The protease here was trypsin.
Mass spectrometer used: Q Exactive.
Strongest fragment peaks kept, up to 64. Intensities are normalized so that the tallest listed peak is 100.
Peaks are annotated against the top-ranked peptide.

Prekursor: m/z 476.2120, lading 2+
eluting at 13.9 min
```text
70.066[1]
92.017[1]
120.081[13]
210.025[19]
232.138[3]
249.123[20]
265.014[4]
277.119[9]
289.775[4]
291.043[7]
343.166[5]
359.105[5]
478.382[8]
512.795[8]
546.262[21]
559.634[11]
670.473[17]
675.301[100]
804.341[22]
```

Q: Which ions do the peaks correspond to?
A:
ion	m/z
y2	232.138
y5	546.262
y6	675.301
y7	804.341
b2	277.119
y3-H2O	343.166
a2	249.123
immonium F	120.081

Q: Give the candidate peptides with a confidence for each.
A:
* FEEANEGR | 99%

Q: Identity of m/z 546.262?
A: mz=546.262; ion=y5; description=the last 5 residues (ANEGR), charge 1+

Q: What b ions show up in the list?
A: b2.

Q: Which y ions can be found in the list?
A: y2, y5, y6 and y7.